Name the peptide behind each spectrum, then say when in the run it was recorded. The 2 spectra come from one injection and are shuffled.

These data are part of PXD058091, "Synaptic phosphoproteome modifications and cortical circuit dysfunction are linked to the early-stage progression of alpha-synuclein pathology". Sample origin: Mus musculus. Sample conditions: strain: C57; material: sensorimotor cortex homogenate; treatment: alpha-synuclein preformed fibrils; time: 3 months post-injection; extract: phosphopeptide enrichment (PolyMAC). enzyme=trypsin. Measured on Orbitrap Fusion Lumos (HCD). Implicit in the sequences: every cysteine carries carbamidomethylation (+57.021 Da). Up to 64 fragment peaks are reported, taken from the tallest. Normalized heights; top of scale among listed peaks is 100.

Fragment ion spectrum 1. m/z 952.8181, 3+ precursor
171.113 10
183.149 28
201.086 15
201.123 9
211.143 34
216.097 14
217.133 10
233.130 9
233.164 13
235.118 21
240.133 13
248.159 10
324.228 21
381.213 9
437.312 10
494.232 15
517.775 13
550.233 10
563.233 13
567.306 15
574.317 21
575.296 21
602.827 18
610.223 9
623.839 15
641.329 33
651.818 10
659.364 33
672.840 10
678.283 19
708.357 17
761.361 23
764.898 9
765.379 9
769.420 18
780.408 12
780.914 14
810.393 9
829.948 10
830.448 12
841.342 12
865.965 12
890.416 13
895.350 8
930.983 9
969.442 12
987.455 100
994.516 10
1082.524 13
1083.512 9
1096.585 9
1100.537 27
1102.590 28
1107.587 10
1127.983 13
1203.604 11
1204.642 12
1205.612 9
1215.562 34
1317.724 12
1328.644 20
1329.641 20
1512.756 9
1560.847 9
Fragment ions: internal-VA = 171.113; a2 = 183.149; b2 = 211.143; b3 = 324.228; b4 = 437.312; y8++ = 494.232; b10-H3PO4++ = 574.317; y4 = 575.296; b12-H3PO4++ = 659.364; b11++ = 672.840; internal-PEGEHQ = 678.283; b12++ = 708.357; y6 = 761.361; b13++ = 764.898; y8-H2O = 969.442; y8 = 987.455; y9-H2O = 1082.524; y9-NH3 = 1083.512; y9 = 1100.537; y10 = 1215.562; b12-H3PO4 = 1317.724; y11 = 1328.644; y11 iso1 = 1329.641; y13 = 1512.756
Interpretation: IPLIKS(+79.97)HNDFVAILDLPEGEHQYK
Estimated confidence: 99%
Other possibilities: n/a
Recorded at 88.9 min

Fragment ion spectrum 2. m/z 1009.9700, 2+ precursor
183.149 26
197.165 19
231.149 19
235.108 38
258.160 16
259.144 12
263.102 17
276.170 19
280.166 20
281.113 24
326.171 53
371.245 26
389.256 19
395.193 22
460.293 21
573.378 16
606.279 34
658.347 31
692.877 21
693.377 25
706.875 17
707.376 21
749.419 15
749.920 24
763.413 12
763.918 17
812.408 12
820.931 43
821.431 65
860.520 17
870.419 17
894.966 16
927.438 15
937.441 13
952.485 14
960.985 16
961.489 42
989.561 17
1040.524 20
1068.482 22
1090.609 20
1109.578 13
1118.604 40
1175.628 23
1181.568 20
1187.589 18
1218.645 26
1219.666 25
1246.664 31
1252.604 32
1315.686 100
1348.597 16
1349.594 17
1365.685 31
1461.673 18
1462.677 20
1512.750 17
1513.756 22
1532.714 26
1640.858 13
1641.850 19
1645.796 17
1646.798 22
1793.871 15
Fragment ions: b2-H2O = 258.160; b2-NH3 = 259.144; y2-H2O = 263.102; b2 = 276.170; y2 = 281.113; internal-PLD = 326.171; b3-H2O = 371.245; b3 = 389.256; b4 = 460.293; b5 = 573.378; y5 = 606.279; b12-H3PO4++ = 658.347; b13-H3PO4++ = 706.875; b13-H3PO4++ iso1 = 707.376; b14-H3PO4++ = 763.413; b14-H3PO4++ iso1 = 763.918; b14++ = 812.408; b15-H3PO4++ = 820.931; b15-H3PO4++ iso1 = 821.431; b7 = 860.520; precursor-H3PO4++ = 960.985; b8 = 989.561; a9 = 1090.609; b9 = 1118.604; b10 = 1175.628; b11 = 1246.664; b12-H3PO4 = 1315.686; y12-H3PO4 = 1348.597; y12-H3PO4 iso1 = 1349.594; y13-H3PO4 = 1461.673; y13-H3PO4 iso1 = 1462.677; y14-H3PO4 = 1532.714; b15-H3PO4 = 1640.858; b15-H3PO4 iso1 = 1641.850; y15-H3PO4 = 1645.796; y15-H3PO4 iso1 = 1646.798
Interpretation: KFLALMREEGAS(+79.97)PLDFD
Estimated confidence: 99%
Other possibilities: n/a
Recorded at 87.1 min